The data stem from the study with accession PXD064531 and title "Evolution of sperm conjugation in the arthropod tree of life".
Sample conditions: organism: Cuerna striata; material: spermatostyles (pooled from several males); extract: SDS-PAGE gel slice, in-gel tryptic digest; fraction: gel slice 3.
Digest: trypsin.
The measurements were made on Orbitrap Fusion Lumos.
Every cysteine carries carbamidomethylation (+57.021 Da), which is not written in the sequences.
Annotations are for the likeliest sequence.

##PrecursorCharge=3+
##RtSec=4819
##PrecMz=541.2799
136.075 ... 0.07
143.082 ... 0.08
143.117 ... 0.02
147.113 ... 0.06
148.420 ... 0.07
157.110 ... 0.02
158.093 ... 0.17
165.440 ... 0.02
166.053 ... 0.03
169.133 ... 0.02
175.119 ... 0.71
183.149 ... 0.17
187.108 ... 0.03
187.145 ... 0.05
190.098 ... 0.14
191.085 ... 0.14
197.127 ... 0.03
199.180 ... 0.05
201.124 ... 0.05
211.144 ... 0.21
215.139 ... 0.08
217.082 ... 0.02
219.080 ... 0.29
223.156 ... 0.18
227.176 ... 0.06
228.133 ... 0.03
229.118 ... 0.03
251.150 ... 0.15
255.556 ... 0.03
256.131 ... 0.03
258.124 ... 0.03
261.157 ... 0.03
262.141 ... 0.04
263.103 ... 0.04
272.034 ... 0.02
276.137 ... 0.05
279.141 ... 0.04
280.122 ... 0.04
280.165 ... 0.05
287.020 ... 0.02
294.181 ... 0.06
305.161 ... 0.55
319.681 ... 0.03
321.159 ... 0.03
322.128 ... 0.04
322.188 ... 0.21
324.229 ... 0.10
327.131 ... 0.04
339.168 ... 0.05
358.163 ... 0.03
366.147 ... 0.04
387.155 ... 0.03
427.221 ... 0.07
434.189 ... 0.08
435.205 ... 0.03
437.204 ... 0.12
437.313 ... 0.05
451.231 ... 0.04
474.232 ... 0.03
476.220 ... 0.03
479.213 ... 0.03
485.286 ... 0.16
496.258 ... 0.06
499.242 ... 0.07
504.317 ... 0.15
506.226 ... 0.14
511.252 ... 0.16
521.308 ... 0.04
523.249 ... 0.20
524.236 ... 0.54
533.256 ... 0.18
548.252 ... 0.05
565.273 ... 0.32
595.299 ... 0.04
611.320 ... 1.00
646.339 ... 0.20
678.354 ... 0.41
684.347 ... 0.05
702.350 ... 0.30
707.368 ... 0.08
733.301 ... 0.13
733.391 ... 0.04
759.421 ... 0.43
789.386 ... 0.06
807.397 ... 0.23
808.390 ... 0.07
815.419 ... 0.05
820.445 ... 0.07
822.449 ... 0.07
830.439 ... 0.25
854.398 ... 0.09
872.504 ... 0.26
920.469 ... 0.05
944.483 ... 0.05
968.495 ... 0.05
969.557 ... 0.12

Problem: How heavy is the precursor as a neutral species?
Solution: 1620.818 Da; that is (m/z − 1.00728) times 3.

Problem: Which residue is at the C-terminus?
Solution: R, that is, arginine.

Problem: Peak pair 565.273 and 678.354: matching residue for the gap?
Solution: The residue matching the gap of 113.081 is leucine or isoleucine (L/I), residue mass 113.084.

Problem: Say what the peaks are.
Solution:
157.110: y1-H2O
158.093: y1-NH3
175.119: y1
258.124: b2-H2O
276.137: b2
305.161: y2-NH3
322.188: y2
358.163: internal DLE
427.221: internal PTLD
451.231: y3
474.232: b4
548.252: y4-NH3
565.273: y4
678.354: y5
684.347: b6-H2O
702.350: b6
789.386: y6-H2O
807.397: y6
815.419: b7
920.469: y7
944.483: b8

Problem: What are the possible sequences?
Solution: M(+15.99)KPTLDLELNEFR
Probability correct: 99%
Not ruled out: nothing close

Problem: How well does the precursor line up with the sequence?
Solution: The theoretical m/z is 541.2800, which gives an error of -0.2 ppm.

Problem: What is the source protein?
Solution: Cytochrome c oxidase subunit 2 (COII, A0A089VLA2, Cuerna striata), residues 122 to 134; it is shared, with other genes numbering 1.